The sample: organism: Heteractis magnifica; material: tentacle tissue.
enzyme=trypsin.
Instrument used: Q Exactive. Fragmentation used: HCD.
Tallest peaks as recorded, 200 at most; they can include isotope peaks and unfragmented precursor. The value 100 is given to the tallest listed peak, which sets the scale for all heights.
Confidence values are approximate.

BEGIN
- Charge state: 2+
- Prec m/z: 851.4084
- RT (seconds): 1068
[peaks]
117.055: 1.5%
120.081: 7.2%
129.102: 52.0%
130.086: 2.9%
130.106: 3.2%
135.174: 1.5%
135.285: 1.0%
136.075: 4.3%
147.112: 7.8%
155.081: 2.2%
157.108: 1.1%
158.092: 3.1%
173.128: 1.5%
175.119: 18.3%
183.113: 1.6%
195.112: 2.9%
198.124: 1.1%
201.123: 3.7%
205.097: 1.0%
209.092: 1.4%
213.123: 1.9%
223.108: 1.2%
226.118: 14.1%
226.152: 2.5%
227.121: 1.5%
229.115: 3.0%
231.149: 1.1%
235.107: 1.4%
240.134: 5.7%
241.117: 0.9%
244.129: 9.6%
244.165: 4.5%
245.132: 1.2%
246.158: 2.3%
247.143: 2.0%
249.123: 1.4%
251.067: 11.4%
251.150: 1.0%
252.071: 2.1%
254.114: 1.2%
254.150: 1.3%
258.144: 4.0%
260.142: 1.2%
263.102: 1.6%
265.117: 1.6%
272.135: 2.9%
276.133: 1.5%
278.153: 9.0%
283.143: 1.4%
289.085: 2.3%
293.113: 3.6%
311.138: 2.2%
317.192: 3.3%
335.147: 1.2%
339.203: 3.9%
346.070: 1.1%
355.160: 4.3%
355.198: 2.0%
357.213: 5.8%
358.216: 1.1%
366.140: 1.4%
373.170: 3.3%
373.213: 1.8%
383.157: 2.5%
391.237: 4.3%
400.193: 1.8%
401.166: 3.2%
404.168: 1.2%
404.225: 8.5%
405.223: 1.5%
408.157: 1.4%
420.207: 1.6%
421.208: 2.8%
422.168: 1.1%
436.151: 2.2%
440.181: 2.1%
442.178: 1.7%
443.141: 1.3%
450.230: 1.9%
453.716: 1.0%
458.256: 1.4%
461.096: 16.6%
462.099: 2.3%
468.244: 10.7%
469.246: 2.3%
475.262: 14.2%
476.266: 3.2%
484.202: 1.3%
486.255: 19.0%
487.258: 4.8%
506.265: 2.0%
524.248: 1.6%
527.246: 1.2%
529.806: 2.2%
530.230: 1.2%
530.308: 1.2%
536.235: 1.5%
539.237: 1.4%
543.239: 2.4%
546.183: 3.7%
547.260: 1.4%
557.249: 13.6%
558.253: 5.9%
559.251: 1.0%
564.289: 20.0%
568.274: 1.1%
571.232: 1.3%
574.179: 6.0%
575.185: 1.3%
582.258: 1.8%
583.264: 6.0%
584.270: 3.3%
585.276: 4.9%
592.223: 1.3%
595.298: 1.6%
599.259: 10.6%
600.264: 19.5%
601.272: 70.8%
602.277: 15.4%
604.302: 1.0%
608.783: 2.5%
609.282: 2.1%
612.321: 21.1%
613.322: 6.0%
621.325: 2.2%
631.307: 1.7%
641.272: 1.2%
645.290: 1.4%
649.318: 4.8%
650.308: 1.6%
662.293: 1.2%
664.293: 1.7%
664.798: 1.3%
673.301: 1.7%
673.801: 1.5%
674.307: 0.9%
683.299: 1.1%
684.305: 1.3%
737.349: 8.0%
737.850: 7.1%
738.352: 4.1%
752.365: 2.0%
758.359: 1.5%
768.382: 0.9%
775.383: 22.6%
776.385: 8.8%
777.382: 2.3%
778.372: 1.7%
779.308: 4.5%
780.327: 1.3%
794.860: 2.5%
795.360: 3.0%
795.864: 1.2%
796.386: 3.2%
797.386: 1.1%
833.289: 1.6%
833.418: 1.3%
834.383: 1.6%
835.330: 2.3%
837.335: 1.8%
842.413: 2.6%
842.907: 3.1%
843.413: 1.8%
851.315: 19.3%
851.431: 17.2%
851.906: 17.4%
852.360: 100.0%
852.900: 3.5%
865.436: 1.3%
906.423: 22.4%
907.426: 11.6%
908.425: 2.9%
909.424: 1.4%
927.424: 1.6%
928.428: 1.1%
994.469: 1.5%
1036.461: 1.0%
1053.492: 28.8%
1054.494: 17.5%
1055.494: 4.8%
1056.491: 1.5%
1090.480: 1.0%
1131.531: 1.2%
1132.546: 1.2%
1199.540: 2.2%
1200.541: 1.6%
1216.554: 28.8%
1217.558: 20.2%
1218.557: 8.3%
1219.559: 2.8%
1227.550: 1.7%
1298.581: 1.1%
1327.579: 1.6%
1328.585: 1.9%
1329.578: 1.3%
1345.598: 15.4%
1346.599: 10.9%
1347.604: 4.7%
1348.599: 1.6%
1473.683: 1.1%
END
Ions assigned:
| m/z | ion |
|---|---|
| 175.119 | y1 +R |
| 246.158 | y2 +A |
| 317.192 | y3 +A |
| 404.225 | y4 +S |
| 475.262 | y5 +A |
| 612.321 | y6 +H |
| 775.383 | y7 +Y |
| 1216.554 | y10 +FFM(ox) |
| 608.783 | y10²⁺ |
| 1345.598 | y11 +E |
| 673.301 | y11²⁺ |
| 1473.683 | y12 +K |
| 737.349 | y12²⁺ |
| 794.860 | y13²⁺ +D |
| 229.115 | b2 +LD |
| 357.213 | b3 +K |
| 486.255 | b4 +E |
| 927.424 | b7 +FFM(ox) |
| 1090.480 | b8 +Y |
| 1227.550 | b9 +H |
| 1298.581 | b10 +A |
| 157.108 | y1-H2O |
| 158.092 | y1-NH3 |
| 595.298 | y6-NH3 |
| 758.359 | y7-NH3 |
| 600.264 | y10-NH3²⁺ |
| 1327.579 | y11-H2O |
| 664.293 | y11-H2O²⁺ |
| 339.203 | b3-H2O |
| 468.244 | b4-H2O |
| 684.305 | b11-H2O²⁺ |
| 201.123 | a2 |
| 355.160 | DKE-H2O internal |
| 373.170 | DKE internal |
| 442.178 | FFM(ox) internal |
| 120.081 | Imm-F |
| 136.075 | Imm-Y |
| 358.216 | b3 isotope |
| 469.246 | b4-H2O isotope |
| 476.266 | y5 isotope |
| 487.258 | b4 isotope |
| 609.282 | y10²⁺ isotope |
| 613.322 | y6 isotope |
| 664.798 | y11-H2O²⁺ isotope |
| 673.801 | y11²⁺ isotope |
| 674.307 | y11²⁺ 2nd isotope |
| 737.850 | y12²⁺ isotope |
| 738.352 | y12²⁺ 2nd isotope |
| 776.385 | y7 isotope |
| 777.382 | y7 2nd isotope |
| 795.360 | y13²⁺ isotope |
| 795.864 | y13²⁺ 2nd isotope |
| 928.428 | b7 isotope |
| 1217.558 | y10 isotope |
| 1218.557 | y10 2nd isotope |
| 1219.559 | y10 3rd isotope |
| 1328.585 | y11-H2O isotope |
| 1329.578 | y11-H2O 2nd isotope |
| 1346.599 | y11 isotope |
| 1347.604 | y11 2nd isotope |
| 1348.599 | y11 3rd isotope |
Hits: {"LDKEFFM(ox)YHASAAR": "99%"}
Modifications: oxidation on M7
Share of listed intensity explained: 33%
Cleavages seen: 11 of 13
Specificity: one end was not made by the enzyme